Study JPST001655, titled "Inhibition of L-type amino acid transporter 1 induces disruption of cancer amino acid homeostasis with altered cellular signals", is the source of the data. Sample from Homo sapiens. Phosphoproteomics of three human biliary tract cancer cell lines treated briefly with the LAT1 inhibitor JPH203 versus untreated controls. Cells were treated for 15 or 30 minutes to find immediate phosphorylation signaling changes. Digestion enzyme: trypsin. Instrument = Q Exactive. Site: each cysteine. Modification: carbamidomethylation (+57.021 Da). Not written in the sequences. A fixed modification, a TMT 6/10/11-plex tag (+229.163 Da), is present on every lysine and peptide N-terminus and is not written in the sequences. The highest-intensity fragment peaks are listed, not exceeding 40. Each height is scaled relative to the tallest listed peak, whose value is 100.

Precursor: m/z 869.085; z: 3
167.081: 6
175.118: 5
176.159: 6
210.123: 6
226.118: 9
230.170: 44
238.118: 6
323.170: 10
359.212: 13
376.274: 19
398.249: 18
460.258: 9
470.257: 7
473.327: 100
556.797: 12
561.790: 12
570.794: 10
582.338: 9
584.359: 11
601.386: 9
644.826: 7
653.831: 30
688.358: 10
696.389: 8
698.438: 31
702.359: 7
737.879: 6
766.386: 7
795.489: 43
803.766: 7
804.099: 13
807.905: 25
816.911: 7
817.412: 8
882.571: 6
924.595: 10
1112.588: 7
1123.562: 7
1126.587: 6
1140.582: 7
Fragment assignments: 376.274 y1 +K, 473.327 y2 +P, 601.386 y3 +Q, 698.438 y4 +P, 795.489 y5 +P, 398.249 y5(2+), 359.212 b1 +E, 460.258 b2 +T, 470.257 b6(2+), 1140.582 b9 +GGS, 570.794 b9(2+), 584.359 y3-17, 696.389 b4-17, 1123.562 b9-17, 561.790 b9-18(2+), 653.831 b11-98(2+), 702.359 b12-98(2+), 737.879 b13-98(2+), 766.386 b14-98(2+), 1112.588 a9, 226.118 int PQ, 323.170 int PPQ, 230.170 tag ion
Plausible peptides: {"ETPRPEGGSPS[+79.9663]PAGT[+79.9663]PPQPK": "95%"}
Modifications: phosphorylation on S11 and phosphorylation on T15; Formula: C101[13C]8H177N27[15N]2O40P2; Intensity explained: 74%; Cleavages seen: 9 of 19; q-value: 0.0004; Organism: Homo sapiens; Measured neutral mass: 2604.233 Da; Stretches of unproven order: P3-E6, G7-S9, P10-T15